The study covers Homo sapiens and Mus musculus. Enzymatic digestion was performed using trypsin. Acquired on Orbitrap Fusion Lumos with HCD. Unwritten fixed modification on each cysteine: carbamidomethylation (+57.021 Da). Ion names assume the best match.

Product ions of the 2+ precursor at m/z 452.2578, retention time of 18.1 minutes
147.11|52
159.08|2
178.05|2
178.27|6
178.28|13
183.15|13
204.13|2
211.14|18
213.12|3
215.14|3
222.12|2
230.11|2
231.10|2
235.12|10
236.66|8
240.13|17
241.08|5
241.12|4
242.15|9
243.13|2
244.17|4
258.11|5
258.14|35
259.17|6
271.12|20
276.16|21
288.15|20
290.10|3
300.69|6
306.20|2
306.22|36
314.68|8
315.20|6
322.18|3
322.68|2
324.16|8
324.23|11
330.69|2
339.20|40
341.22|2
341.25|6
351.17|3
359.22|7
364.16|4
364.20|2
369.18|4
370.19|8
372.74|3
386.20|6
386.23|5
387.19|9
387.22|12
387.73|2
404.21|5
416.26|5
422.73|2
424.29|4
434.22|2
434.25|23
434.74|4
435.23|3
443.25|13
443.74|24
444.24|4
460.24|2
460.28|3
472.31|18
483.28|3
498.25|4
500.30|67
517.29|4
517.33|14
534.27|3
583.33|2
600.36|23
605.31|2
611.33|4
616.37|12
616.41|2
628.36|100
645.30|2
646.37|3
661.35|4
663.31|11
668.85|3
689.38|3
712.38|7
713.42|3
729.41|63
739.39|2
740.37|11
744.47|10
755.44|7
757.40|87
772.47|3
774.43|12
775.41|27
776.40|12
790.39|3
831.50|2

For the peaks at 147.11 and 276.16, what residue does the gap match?
The gap is 129.05, which matches glutamate (E), residue mass 129.04.

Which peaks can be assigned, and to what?
147.11 (y1), 230.11 (int. QE-CO), 242.15 (int. LQ), 258.11 (int. QE), 258.14 (y2-H2O), 271.12 (b2-NH3), 276.16 (y2), 288.15 (b2), 314.68 (b5++), 341.22 (int. VLQ), 359.22 (a3), 370.19 (b3-NH3), 386.20 (y3-H2O), 387.19 (y3-NH3), 387.22 (b3), 404.21 (y3), 443.25 (precursor-H2O++), 443.74 (precursor-NH3++), 472.31 (a4), 483.28 (b4-NH3), 500.30 (b4), 517.29 (y4), 600.36 (a5), 611.33 (b5-NH3), 616.37 (y5), 628.36 (b5), 729.41 (a6), 739.39 (b6-H2O), 740.37 (b6-NH3), 755.44 (y6-NH3), 757.40 (b6), 772.47 (y6)

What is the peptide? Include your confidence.
* MRVLQEK (confidence 99%)

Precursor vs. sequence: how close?
Theoretical m/z = 452.2577, thus error = +0.3 ppm.

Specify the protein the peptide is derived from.
Pericentriolar material 1 protein (PCM1, Q15154, Homo sapiens), residues 400 to 406; the same sequence is also encoded elsewhere (other genes: 1).

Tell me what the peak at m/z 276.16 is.
m/z 276.16 is identified as y2, representing the last 2 residues (EK), charge 1+.

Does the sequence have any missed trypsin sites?
The enzyme failed to cut after R2, giving a count of 1.